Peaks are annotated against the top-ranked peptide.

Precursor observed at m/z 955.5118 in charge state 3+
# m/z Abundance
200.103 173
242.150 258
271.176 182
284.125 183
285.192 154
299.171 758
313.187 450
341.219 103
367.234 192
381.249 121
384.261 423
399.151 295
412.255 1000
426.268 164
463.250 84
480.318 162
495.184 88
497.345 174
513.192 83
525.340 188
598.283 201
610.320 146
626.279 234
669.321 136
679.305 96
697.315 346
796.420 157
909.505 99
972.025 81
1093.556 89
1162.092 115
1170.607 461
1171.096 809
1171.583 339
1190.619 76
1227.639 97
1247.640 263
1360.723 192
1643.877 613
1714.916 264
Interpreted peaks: 463.250 -> y4, 610.320 -> y5 +F, 796.420 -> y7 +SV, 909.505 -> y8 +L, 1190.619 -> y11 +GSH, 1247.640 -> y12 +G, 1360.723 -> y13 +L, 1643.877 -> y16 +PSV, 1714.916 -> y17 +A, 1093.556 -> y22++, 242.150 -> b3 +IGA, 313.187 -> b4 +A, 412.255 -> b5 +V, 525.340 -> b6 +I, 1162.092 -> y24-NH3++, 285.192 -> a4, 384.261 -> a5, 497.345 -> a6, 200.103 -> int GAA, 284.125 -> int PGE, 299.171 -> int GAAV, 367.234 -> int VIPG, 381.249 -> int AVIP, 399.151 -> int PGED, 513.192 -> int PGEDGG
Matches:
* IGAAVIPGEDGGIAPSVLGGSHLSVFNTTK (prob. 0.90)
Modified residues: none | Theoretical neutral mass: 2863.5080 Da | Precursor error: +2.0 ppm | Matched intensity: 65% | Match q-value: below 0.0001 | Precursor neutral mass: 2863.514 Da | Residues whose order the peaks leave open: I1-A3, P7-G8, E9-I13, P15-V17, G20-H22, S24-V25, N27-K30

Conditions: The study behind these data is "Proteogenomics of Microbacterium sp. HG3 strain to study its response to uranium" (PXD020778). The sample derives from Microbacterium sp. enzyme=trypsin. Which instrument? Q Exactive HF.